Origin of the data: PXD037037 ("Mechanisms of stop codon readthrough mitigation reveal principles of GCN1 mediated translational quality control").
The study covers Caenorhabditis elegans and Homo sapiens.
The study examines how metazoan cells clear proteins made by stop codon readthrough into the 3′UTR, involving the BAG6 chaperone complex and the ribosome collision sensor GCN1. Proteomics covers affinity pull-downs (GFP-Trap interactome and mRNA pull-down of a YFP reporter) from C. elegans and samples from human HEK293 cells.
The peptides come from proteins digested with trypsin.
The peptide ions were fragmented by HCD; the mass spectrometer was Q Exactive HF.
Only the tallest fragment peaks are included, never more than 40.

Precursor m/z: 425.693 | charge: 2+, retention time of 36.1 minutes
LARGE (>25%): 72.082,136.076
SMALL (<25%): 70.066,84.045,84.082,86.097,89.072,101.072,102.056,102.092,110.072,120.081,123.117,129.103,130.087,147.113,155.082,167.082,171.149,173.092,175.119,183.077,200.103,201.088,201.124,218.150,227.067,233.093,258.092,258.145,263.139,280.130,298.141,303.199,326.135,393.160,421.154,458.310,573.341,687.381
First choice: C(cam)PYDPAK [fairly confident, 90%]
Chemical formula: C37H55N9O12S
Explained intensity: 30%
Order not shown by the fragments: C1-P2, D4-P5
Peak labels: Y immonium = 136.076, y1-H2O = 129.103, y1 = 147.113, K-NH3 immonium = 84.082, y1-NH3 = 130.087, y2 = 218.150, P immonium = 70.066, b2 = 258.092, b3 = 421.154, a3 = 393.160, y2-NH3 = 201.124